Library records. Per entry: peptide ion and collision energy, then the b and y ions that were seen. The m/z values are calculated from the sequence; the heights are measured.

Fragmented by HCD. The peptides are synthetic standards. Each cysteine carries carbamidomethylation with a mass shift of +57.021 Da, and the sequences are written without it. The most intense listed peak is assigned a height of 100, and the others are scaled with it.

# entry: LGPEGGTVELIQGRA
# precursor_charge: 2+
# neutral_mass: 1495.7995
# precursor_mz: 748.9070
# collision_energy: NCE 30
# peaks
171.1128/2.62 b2+
246.1561/1.48 y2+
268.1656/5.10 b3+
303.1775/21.88 y3+
397.2082/11.18 b4+
431.2361/33.33 y4+
443.2613/0.31 y8++
454.2296/3.74 b5+
511.2511/2.88 b6+
544.3202/20.20 y5+
612.2988/2.44 b7+
615.3279/1.15 y12++
657.4042/19.92 y6+
663.8542/100.00 y13++
692.3650/29.74 y14++
704.3832/1.60 b14++
711.3672/2.45 b8+
786.4468/31.69 y7+
840.4098/2.66 b9+
885.5153/19.62 y8+
953.4938/3.05 b10+
986.5629/12.11 y9+
1043.5844/17.68 y10+
1066.5779/1.51 b11+
1100.6058/42.09 y11+
1194.6365/0.97 b12+
1229.6484/10.43 y12+
1326.7012/2.25 y13+
1383.7227/2.04 y14+

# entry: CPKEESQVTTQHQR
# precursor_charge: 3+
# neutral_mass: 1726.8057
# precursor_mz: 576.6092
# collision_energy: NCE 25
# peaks
385.6988/77.98 y6++
430.1844/35.47 b7++
435.2330/38.31 y7++
440.2365/28.15 y3+
479.7186/45.90 b8++
568.2950/35.45 y4+
669.3427/47.49 y5+
735.8684/46.92 y12++
770.3904/100.00 y6+
859.3615/56.45 b7+

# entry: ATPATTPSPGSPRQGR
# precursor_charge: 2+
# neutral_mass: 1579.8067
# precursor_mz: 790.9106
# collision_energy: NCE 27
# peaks
175.1190/5.29 y1+
232.1404/3.98 y2+
270.1448/7.45 b3+
341.1819/3.85 b4+
360.1990/6.48 y3+
442.2296/4.59 b5+
519.7756/23.25 y10++
543.2773/5.66 b6+
570.2994/7.12 y11++
613.3528/4.50 y5+
620.8233/8.49 y12++
704.8682/100.00 y14++
755.3920/6.95 y15++
854.4591/9.59 y8+
1038.5439/34.18 y10+
1139.5916/6.59 y11+
1221.6222/4.14 b13+
1240.6393/4.06 y12+
1406.7023/3.36 b15+
1408.7291/4.17 y14+

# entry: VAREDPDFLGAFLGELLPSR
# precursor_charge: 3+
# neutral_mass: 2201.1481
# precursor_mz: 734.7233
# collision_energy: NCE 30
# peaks
171.1128/3.61 b2+
175.1190/6.22 y1+
359.2037/51.37 y3+
392.1852/2.98 b7++
465.7194/9.58 b8++
472.2878/26.44 y4+
522.2615/9.45 b9++
550.7722/27.32 b10++
571.2834/12.51 b5+
585.3719/18.19 y5+
586.2908/20.12 b11++
659.8250/7.76 b12++
714.4145/16.72 y6+
716.3670/6.60 b13++
744.8777/3.90 b14++
771.4359/100.00 y7+
783.3632/16.36 b7+
809.3990/3.83 b15++
884.5200/27.86 y8+
930.4316/18.24 b8+
1016.5286/2.64 y18++
1031.5884/15.10 y9+
1043.5156/10.37 b9+
1100.5371/8.39 b10+
1102.6255/3.12 y10+
1159.6470/11.90 y11+
1171.5742/28.42 b11+
1318.6426/12.40 b12+

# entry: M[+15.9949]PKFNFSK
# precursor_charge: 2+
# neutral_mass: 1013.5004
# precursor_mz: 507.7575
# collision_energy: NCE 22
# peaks
147.1128/50.34 y1+
234.1448/40.04 y2+
245.0954/50.44 b2+
373.1904/12.22 b3+
381.2133/5.51 y3+
385.7134/81.20 y6++
434.2398/26.34 y7++
495.2562/14.79 y4+
634.3018/6.12 b5+
642.3246/73.49 y5+
770.4196/100.00 y6+
781.3702/36.94 b6+
867.4723/31.71 y7+
868.4022/55.96 b7+

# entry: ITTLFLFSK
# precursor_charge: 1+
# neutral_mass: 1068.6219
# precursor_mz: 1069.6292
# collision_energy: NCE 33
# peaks
147.1128/36.67 y1+
234.1448/41.92 y2+
316.1867/72.17 b3+
381.2133/86.13 y3+
429.2708/61.77 b4+
494.2973/86.23 y4+
576.3392/100.00 b5+
641.3657/71.92 y5+

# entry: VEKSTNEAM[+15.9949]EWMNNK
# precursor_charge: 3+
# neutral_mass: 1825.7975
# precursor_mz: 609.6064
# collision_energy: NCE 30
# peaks
147.1128/77.00 y1+
229.1183/52.10 b2+
261.1557/32.30 y2+
375.1987/62.94 y3+
394.6929/33.37 b7++
430.2114/31.86 b8++
484.7019/25.20 y7++
503.7291/11.23 b9++
506.2391/100.00 y4+
545.2930/9.58 b5+
659.3359/12.65 b6+
692.3185/96.14 y5+
788.3785/29.35 b7+
799.8505/29.22 y13++
821.3610/97.36 y6+
859.4156/29.52 b8+
968.3964/68.99 y7+
1039.4336/14.45 y8+
1135.4935/10.75 b10+

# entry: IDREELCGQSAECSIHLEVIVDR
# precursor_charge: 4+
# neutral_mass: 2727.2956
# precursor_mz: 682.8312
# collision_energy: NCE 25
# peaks
175.1190/14.97 y1+
229.1183/9.39 b2+
378.6980/5.53 b6++
458.7133/6.93 b7++
487.2240/5.29 b8++
502.2984/6.25 y4+
551.2533/11.77 b9++
594.7693/13.99 b10++
643.3046/23.47 b5+
670.8532/28.61 y11++
730.4094/10.27 y6+
735.3745/52.78 y12++
756.3887/41.33 b6+
770.8931/52.49 y13++
814.4091/100.00 y14++
878.4384/18.05 y15++
906.9491/25.42 y16++
916.4193/23.33 b7+
973.4407/10.75 b8+
980.5524/10.82 y8+

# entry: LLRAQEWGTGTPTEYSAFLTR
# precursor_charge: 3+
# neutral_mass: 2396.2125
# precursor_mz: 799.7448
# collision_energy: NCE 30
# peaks
175.1190/6.23 y1+
276.1666/5.51 y2+
356.2110/3.38 b6++
383.2765/4.43 b3+
389.2507/7.18 y3+
477.7614/6.46 b8++
528.2853/4.03 b9++
536.3191/10.72 y4+
582.3722/8.59 b5+
592.8010/64.75 y10++
607.3562/10.75 y5+
643.3248/3.55 y11++
694.3882/37.99 y6+
711.4148/20.72 b6+
852.4230/3.90 b15++
857.4516/45.34 y7+
897.4941/17.85 b7+
954.5156/13.42 b8+
986.4942/27.78 y8+
1055.5632/13.26 b9+
1087.5419/26.78 y9+
1112.5847/14.09 b10+
1184.5946/100.00 y10+
1213.6324/42.63 b11+
1342.6637/6.47 y12+

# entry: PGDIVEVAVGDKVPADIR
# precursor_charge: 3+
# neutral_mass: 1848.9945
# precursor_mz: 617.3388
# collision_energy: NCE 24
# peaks
155.0815/11.35 b2+
175.1190/3.22 y1+
270.1085/22.42 b3+
286.1635/3.97 y5++
288.2030/100.00 y2+
335.6978/2.36 y6++
383.1925/23.13 b4+
399.7452/5.89 y7++
457.2587/1.62 y8++
482.2609/13.43 b5+
485.7694/5.54 y9++
535.3036/5.24 y10++
570.8222/6.02 y11++
571.3198/51.37 y5+
590.8140/3.13 b12++
620.3564/7.32 y12++
640.3483/18.82 b13++
670.3882/10.45 y6+
684.8777/24.68 y13++
710.3719/10.55 b7+
734.4119/43.51 y14++
781.4091/11.18 b8+
781.9067/47.07 b16++
790.9540/12.65 y15++
848.4674/22.77 y16++
876.9781/45.12 y17++
880.4775/8.23 b9+
970.5316/6.62 y9+
1052.5259/5.42 b11+
1180.6208/6.02 b12+
1279.6892/6.09 b13+

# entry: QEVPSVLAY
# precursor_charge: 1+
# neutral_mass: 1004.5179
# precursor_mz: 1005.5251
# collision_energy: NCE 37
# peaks
182.0812/13.68 y1+
253.1183/12.74 y2+
258.1085/100.00 b2+
357.1768/57.86 b3+
541.2617/7.43 b5+

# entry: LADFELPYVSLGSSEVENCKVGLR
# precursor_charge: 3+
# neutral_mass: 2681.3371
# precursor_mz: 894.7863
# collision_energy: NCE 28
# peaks
175.1190/1.78 y1+
185.1284/4.70 b2+
288.2030/0.43 y2+
300.1554/11.46 b3+
345.2245/3.13 y3+
444.2929/1.60 y4+
447.2238/3.88 b4+
572.3879/0.70 y5+
576.2664/14.22 b5+
602.3112/0.38 y10++
645.8271/0.36 y11++
689.3432/8.66 y12++
689.3505/8.66 b6+
717.8539/2.61 y13++
732.4185/0.65 y6+
774.3959/1.89 y14++
786.4033/0.46 b7+
817.9120/8.68 y15++
846.4614/2.33 y7+
867.4462/6.68 y16++
948.9778/3.91 y17++
949.4666/3.52 b8+
975.5040/2.48 y8+
997.5042/100.00 y18++
1048.5350/0.67 b9+
1054.0463/21.92 y19++
1074.5724/2.01 y9+
1118.5675/10.30 y20++
1192.1018/4.14 y21++
1203.6150/1.18 y10+
1249.6152/7.46 y22++
1285.1338/1.82 y23++
1290.6471/1.86 y11+
1377.6791/1.65 y12+
1434.7006/5.51 y13+
1547.7847/1.12 y14+
1634.8167/3.12 y15+
1733.8850/0.53 y16+

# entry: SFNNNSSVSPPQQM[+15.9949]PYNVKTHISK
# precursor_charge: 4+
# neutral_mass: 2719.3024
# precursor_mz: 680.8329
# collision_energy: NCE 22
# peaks
147.1128/0.28 y1+
235.1077/2.60 b2+
349.1506/0.45 b3+
406.7531/0.31 y7++
463.1936/1.04 b4+
487.9221/0.71 y12+++
562.9592/2.88 y14+++
577.2365/1.83 b5+
593.8326/2.10 y10++
595.3102/100.00 y15+++
624.3209/25.90 y16+++
657.3436/0.87 y17+++
664.2686/1.91 b6+
667.3503/2.22 y11++
731.3796/2.81 y12++
751.3005/2.78 b7+
791.3936/0.45 y21+++
795.4089/1.80 y13++
829.4080/2.87 y22+++
829.7289/2.70 b22+++
843.9352/27.10 y14++
850.3690/2.73 b8+
892.4616/25.81 y15++
935.9777/11.06 y16++
937.4010/4.58 b9+
985.5118/0.97 y17++
1029.0278/0.82 y18++

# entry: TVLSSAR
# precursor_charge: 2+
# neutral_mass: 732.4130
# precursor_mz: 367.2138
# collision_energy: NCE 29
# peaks
175.1190/13.57 y1+
201.1234/22.77 b2+
246.1561/1.28 y2+
333.1881/4.57 y3+
401.2395/1.50 b4+
420.2201/27.44 y4+
533.3042/100.00 y5+
632.3726/2.84 y6+